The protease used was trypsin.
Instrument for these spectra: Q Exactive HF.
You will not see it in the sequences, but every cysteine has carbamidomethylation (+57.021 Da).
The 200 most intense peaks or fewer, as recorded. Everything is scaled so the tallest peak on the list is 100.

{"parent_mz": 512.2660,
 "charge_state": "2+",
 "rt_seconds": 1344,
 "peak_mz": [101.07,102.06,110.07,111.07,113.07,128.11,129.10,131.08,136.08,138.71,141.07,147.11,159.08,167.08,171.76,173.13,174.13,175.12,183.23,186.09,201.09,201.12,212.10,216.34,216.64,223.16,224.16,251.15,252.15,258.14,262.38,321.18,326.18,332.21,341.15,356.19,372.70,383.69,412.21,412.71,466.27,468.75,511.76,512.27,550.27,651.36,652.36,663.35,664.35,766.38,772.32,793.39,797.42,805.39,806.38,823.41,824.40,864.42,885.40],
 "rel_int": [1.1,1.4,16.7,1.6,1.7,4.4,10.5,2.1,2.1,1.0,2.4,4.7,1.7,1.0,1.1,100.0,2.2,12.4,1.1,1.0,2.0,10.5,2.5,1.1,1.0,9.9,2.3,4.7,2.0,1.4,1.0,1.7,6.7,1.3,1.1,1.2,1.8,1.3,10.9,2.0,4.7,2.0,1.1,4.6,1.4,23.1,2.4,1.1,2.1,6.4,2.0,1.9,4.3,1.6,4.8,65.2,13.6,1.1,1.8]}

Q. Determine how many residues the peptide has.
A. Its length is 9 residues.

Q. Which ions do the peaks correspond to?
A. 175.12: y(1), 466.27: y(3), 651.36: y(5), 326.18: y(5)^2, 766.38: y(6), 383.69: y(6)^2, 823.41: y(7), 412.21: y(7)^2, 468.75: y(8)^2, 201.12: b(2), 258.14: b(3), 805.39: y(7)-18, 806.38: y(7)-17, 173.13: a(2), 512.27: precursor^2, 186.09: int GQ, 101.07: immonium Q, 136.08: immonium Y, 174.13: a(2) 13C, 412.71: y(7)^2 13C, 652.36: y(5) 13C, 824.40: y(7) 13C

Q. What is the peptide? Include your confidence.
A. SIGDGQYKR, probability 0.99

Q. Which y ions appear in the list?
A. y1, y3, y5, y6, y7 and y8.